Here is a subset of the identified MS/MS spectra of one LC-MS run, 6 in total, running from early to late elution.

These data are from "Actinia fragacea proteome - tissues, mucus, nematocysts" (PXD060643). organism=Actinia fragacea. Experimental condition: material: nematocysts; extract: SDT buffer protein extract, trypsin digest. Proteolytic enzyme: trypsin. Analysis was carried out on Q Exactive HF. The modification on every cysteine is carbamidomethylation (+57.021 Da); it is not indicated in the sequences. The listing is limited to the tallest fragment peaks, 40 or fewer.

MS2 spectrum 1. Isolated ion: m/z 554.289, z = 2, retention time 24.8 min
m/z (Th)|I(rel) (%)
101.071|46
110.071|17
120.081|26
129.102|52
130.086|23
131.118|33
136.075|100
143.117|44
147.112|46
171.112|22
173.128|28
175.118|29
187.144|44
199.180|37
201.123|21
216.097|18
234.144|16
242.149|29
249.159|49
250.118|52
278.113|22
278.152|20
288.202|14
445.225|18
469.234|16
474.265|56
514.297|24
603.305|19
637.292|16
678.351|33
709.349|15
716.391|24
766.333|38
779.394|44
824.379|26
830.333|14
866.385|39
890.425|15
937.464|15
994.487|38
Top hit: GLLDKDTMSK
How sure: confident, 99%
Fragment matches: 147.112 -> y1, 234.144 -> y2, 709.349 -> y6, 824.379 -> y7, 937.464 -> y8, 469.234 -> y8^2, 171.112 -> b2, 129.102 -> y1-H2O, 130.086 -> y1-NH3, 143.117 -> a2

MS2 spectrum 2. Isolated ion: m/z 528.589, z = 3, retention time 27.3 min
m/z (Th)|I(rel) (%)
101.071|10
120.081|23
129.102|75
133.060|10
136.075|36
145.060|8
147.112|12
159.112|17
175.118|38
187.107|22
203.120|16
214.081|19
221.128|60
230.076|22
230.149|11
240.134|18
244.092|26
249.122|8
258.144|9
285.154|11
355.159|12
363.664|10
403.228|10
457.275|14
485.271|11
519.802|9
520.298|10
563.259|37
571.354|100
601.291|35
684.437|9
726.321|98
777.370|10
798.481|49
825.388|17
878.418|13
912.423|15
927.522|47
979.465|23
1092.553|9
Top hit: TFDQLTTEESKER
How sure: confident, 99%
Fragment matches: 175.118 -> y1, 777.370 -> y6, 878.418 -> y7, 979.465 -> y8, 1092.553 -> y9, 249.122 -> b2, 221.128 -> a2, 101.071 -> immonium Q, 120.081 -> immonium F
Probably co-isolated: KENIPSVLR, charge 2, m/z 528.31; its peaks: 258.144 -> b2, 485.271 -> b4, 571.354 -> y5, 684.437 -> y6, 798.481 -> y7, 927.522 -> y8

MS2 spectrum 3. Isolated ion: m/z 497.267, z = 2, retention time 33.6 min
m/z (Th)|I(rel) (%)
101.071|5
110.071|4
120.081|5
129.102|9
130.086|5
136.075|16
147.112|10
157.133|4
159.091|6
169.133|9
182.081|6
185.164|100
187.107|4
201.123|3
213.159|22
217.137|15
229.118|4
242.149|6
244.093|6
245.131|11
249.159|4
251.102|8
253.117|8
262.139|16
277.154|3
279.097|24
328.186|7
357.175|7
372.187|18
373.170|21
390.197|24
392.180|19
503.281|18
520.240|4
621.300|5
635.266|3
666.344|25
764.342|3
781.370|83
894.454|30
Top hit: VLDYIQDK
How sure: confident, 99%
Fragment matches: 147.112 -> y1, 262.139 -> y2, 390.197 -> y3, 503.281 -> y4, 666.344 -> y5, 781.370 -> y6, 894.454 -> y7, 213.159 -> b2, 328.186 -> b3, 129.102 -> y1-H2O, 130.086 -> y1-NH3, 372.187 -> y3-H2O, 373.170 -> y3-NH3, 764.342 -> y6-NH3, 185.164 -> a2, 201.123 -> internal-LD-CO, 229.118 -> internal-LD, 242.149 -> internal-IQ, 244.093 -> internal-QD, 249.159 -> internal-YI-CO, 251.102 -> internal-DY-CO, 277.154 -> internal-YI, 279.097 -> internal-DY, 357.175 -> internal-IQD, 392.180 -> internal-LDY, 520.240 -> internal-DYIQ, 101.071 -> immonium Q, 136.075 -> immonium Y

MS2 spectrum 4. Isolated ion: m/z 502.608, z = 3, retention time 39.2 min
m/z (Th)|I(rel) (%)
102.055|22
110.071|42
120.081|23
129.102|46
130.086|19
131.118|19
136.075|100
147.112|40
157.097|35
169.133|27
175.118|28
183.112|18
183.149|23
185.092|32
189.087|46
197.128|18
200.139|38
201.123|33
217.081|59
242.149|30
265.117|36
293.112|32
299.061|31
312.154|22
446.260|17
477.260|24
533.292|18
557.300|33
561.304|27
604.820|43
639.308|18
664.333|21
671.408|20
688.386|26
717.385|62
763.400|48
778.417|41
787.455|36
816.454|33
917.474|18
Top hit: SPISPAHVSELVNR
How sure: confident, 99%
Fragment matches: 175.118 -> y1, 717.385 -> y6, 816.454 -> y7, 477.260 -> y8^2, 561.304 -> y10^2, 604.820 -> y11^2, 185.092 -> b2, 157.097 -> a2, 102.055 -> immonium E, 110.071 -> immonium H

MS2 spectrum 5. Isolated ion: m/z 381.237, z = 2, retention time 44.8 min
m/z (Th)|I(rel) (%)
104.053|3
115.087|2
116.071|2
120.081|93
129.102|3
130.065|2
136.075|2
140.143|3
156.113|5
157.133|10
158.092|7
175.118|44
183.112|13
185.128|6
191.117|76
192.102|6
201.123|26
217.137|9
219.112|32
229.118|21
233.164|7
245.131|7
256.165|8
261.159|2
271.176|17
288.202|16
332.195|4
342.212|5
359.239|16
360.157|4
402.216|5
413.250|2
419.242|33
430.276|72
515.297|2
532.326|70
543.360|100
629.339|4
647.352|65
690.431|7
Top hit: AFLAALR
How sure: confident, 99%
Fragment matches: 175.118 -> y1, 288.202 -> y2, 359.239 -> y3, 430.276 -> y4, 543.360 -> y5, 690.431 -> y6, 219.112 -> b2, 332.195 -> b3, 158.092 -> y1-NH3, 271.176 -> y2-NH3, 342.212 -> y3-NH3, 413.250 -> y4-NH3, 191.117 -> a2, 157.133 -> internal-LA-CO, 185.128 -> internal-LA, 233.164 -> internal-FL-CO, 256.165 -> internal-LAA, 261.159 -> internal-FL, 120.081 -> immonium F

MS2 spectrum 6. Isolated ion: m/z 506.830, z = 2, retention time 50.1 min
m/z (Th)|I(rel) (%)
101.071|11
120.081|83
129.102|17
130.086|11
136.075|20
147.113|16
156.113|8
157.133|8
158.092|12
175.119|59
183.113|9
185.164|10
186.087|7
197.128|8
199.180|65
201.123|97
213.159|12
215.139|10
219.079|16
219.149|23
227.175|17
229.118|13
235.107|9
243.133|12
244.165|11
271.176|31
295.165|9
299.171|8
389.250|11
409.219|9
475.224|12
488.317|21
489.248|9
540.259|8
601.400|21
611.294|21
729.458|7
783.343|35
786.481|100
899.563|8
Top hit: LIGQIVLTR
How sure: confident, 99%
Fragment matches: 175.119 -> y1, 389.250 -> y3, 488.317 -> y4, 601.400 -> y5, 729.458 -> y6, 786.481 -> y7, 899.563 -> y8, 227.175 -> b2, 158.092 -> y1-NH3, 199.180 -> a2, 299.171 -> internal-IGQ, 101.071 -> immonium Q